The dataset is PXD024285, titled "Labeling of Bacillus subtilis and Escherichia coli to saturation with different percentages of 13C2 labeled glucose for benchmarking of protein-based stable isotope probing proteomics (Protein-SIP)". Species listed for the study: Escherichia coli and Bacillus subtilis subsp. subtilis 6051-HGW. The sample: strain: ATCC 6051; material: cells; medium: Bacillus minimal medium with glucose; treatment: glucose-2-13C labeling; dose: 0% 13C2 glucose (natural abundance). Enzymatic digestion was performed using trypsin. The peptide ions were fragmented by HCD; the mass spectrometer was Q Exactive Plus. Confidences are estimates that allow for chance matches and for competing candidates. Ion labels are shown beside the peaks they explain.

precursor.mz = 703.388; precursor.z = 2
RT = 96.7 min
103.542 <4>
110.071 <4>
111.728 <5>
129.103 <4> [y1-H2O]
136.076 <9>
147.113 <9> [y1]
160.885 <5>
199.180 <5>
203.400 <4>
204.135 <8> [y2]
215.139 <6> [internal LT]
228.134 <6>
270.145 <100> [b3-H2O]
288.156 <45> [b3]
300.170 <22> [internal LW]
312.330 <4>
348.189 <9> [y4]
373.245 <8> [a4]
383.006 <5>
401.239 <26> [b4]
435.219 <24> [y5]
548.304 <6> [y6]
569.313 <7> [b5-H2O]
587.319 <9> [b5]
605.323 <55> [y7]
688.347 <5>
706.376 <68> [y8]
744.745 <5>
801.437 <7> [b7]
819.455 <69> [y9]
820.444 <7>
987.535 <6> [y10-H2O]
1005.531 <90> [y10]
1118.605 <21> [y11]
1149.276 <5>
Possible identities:
- SSILWLTGLSGSGK, 0.99
Modified residues: none; Calculated mass: 1404.7613 Da; Matched intensity: 89%; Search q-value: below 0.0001; Protein: Probable adenylyl-sulfate kinase (cysC, O34577); Position in protein: 26-39; Observed mass: 1404.761 Da; Order taken from the database: S1-I3, G11-S12